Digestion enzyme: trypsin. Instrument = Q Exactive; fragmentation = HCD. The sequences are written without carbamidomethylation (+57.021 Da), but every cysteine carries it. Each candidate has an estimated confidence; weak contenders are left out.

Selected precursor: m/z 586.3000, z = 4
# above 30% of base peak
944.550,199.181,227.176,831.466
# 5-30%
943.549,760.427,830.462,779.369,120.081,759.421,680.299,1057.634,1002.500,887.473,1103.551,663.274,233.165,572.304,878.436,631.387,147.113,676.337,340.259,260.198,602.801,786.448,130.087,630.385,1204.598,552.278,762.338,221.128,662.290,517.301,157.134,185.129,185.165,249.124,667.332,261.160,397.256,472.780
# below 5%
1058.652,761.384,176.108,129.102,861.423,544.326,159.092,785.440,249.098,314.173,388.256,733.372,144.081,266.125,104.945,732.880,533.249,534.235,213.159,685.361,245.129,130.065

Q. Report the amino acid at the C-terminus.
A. Lysine [K].

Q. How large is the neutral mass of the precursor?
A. 2341.171 Da [(m/z − 1.00728) × 4].

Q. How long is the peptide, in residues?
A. It contains 21 residues.

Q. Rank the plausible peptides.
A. QHLGDEVVLFTTDGASQFHLK
Match confidence: 99%

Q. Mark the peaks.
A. 830.462 -> y7, 779.369 -> b7, 120.081 -> immonium F, 759.421 -> y6, 680.299 -> b6, 1002.500 -> y9, 887.473 -> y8, 1103.551 -> y10, 663.274 -> b6-17, 878.436 -> b8, 147.113 -> y1, 676.337 -> y12^2, 260.198 -> y2, 602.801 -> y11^2, 130.087 -> y1-17, 1204.598 -> y11, 552.278 -> y10^2, 762.338 -> b7-17, 662.290 -> b6-18, 667.332 -> y12-18^2, 397.256 -> y3, 129.102 -> y1-18, 544.326 -> y4, 249.098 -> b2-17, 266.125 -> b2, 732.880 -> y13^2, 533.249 -> b5-18, 534.235 -> b5-17
Apparently also in the isolation window: ILLAELEQLK/2 at m/z 585.36, with 227.176 -> b2, 340.259 -> b3, 388.256 -> y3, 517.301 -> y4, 630.385 -> y5, 943.549 -> y8